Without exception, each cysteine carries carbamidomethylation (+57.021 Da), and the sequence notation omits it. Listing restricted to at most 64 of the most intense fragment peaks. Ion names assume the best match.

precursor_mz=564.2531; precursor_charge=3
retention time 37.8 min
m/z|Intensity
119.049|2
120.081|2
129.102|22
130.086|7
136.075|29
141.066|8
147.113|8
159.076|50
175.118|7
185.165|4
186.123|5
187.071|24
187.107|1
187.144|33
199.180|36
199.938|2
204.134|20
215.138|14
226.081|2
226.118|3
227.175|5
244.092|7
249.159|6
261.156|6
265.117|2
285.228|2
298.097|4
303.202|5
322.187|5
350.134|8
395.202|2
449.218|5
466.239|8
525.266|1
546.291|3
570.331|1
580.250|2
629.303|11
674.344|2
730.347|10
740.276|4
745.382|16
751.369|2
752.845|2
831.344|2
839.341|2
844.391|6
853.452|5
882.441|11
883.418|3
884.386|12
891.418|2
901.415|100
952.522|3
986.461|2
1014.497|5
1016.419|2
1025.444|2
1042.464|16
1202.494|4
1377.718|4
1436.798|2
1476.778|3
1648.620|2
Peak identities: y1 at 147.113 | y2 at 204.134 | y3 at 303.202 | y5 at 546.291 | y6 at 674.344 | y7 at 745.382 | y8 at 882.441 | y9 at 1042.464 | y13 2+ at 752.845 | b2 at 187.071 | b3 at 244.092 | y1-H2O at 129.102 | y1-NH3 at 130.086 | y2-H2O at 186.123 | y2-NH3 at 187.107 | y9-NH3 at 1025.444 | b3-H2O at 226.081 | a2 at 159.076 | internal-GEY at 350.134 | immonium Y at 136.075
Best match: DAGEYICHAQNEVGK, very high, 99%
Modified residues: only the fixed ones
Chemical formula: C70H107N21O26S
Theoretical neutral mass: 1689.7417 Da
Precursor mass error: -2.5 ppm
Matched intensity: 41%
Bonds covered: 10 of 14
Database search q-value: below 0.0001
Species: Schistosoma mansoni

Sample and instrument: Taxonomy: Schistosoma mansoni. Experimental condition: material: esophageal fragment of adult worm; time: adult, 45 days after mouse infection. Proteins were cut into peptides with trypsin. Mass spectrometer used: Q Exactive HF.